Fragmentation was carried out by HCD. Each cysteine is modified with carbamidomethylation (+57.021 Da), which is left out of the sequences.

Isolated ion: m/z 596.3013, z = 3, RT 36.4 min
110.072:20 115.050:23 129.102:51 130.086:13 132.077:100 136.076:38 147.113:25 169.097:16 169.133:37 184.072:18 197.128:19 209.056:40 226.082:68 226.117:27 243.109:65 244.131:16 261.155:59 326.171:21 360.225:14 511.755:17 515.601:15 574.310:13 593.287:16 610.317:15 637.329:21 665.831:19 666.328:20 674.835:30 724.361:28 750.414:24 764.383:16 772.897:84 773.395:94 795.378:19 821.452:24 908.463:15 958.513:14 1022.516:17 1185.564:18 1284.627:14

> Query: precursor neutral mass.
1785.882 Da, where the mass equals 3 times (m/z − 1.00728).

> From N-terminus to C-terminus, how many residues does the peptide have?
A total of 15 residues.

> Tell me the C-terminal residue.
Residue: lysine (K).

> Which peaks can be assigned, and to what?
147.11 = y1 +K, 261.16 = y2 +N, 360.23 = y3 +V, 637.33 = y5 +NY, 750.41 = y6 +I, 821.45 = y7 +A, 958.51 = y8 +H, 610.32 = y10^2 +FN, 674.84 = y11^2 +E, 772.90 = y13^2 +PV, 515.60 = y13^3, 243.11 = b2 +NQ, 129.10 = y1-H2O, 130.09 = y1-NH3, 244.13 = y2-NH3, 665.83 = y11-H2O^2, 666.33 = y11-NH3^2, 764.38 = y13-NH3^2, 226.08 = b2-NH3, 169.13 = internal-PV-CO, 197.13 = internal-PV, 226.12 = internal-QP, 326.17 = internal-PVE, 110.07 = imm H, 136.08 = imm Y, 773.40 = y13^2 13C

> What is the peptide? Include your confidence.
NQPVEFNHAINYVNK
Confidence: 0.99